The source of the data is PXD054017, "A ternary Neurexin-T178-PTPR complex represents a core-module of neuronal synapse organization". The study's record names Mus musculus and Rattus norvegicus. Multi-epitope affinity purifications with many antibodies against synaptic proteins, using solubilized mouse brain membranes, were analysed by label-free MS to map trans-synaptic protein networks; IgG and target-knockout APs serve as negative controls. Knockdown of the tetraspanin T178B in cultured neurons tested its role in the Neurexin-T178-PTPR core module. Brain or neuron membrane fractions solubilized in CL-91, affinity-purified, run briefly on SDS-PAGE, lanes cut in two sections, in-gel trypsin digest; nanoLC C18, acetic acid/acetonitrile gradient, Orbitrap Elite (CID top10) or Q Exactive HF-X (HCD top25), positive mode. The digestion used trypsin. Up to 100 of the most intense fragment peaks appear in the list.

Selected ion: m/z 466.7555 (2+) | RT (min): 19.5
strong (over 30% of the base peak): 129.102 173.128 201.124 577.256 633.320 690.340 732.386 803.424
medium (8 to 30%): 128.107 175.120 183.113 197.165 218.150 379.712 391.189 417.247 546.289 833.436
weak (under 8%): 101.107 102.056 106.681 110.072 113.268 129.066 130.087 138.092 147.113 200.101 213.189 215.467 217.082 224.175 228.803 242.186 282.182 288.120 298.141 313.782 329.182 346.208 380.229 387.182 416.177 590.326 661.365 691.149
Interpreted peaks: y1-18 at 129.102, y6 at 633.320, a2 at 173.128, y7 at 732.386, b2 at 201.124, y8 at 833.436, y4 at 417.247, b2-18 at 183.113, y2 at 218.150, y5 at 546.289, b3-18 at 282.182, int(SEAQ) at 416.177, y1 at 147.113, int(SE) at 217.082, int(SEA) at 288.120, imm. E at 102.056, y3 at 346.208, y3-17 at 329.182, y1-17 at 130.087, imm. K at 101.107
Peptide: VTVSEAQAK, 0.99
PTMs: none | Precursor error: -1.1 ppm | Share of listed intensity explained: 58% | Bond coverage: 8 of 8 | Taxon: Rattus norvegicus | Order not fixed by the main ion series: none